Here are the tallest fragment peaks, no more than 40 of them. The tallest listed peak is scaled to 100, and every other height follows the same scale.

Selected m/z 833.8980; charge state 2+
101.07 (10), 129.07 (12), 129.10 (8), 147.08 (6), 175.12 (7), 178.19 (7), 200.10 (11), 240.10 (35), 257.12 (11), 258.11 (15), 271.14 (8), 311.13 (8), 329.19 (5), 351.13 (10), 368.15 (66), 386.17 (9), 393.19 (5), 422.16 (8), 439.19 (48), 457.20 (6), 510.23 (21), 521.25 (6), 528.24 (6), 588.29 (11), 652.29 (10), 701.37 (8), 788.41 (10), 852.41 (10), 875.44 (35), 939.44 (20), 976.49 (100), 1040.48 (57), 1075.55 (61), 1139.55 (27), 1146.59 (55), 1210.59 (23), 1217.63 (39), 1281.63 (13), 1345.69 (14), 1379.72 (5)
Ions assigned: 175.12 = y1+; 393.19 = y3+; 521.25 = y4+; 652.29 = y5+; 852.41 = y7+; 939.44 = y8+; 1040.48 = y9+; 1139.55 = y10+; 1210.59 = y11+; 1281.63 = y12+; 258.11 = b2+; 386.17 = b3+; 457.20 = b4+; 528.24 = b5+; 329.19 = y3-CH4SO+; 588.29 = y5-CH4SO+; 701.37 = y6-CH4SO+; 788.41 = y7-CH4SO+; 875.44 = y8-CH4SO+; 976.49 = y9-CH4SO+; 1075.55 = y10-CH4SO+; 1146.59 = y11-CH4SO+; 1217.63 = y12-CH4SO+; 1345.69 = y13-CH4SO+; 240.10 = b2-H2O+; 368.15 = b3-H2O+; 439.19 = b4-H2O+; 510.23 = b5-H2O+; 200.10 = int QA; 257.12 = int QQ; 271.14 = int QAA; 101.07 = Q immonium
Leading candidate: EQQAAVTSSIMQAM[+15.9949]R, 98%
Formula: C66H115N21O25S2
Precursor error: +0.0 ppm
Matched intensity: 92%
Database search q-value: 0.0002
Precursor neutral mass: 1665.781 Da
Residues the ladder does not order: E1-Q2, S9-I10, A13-M14

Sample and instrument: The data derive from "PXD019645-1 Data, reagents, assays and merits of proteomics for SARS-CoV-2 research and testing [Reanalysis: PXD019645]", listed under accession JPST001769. Digested with trypsin. Mass spectrometer: Orbitrap Fusion Lumos.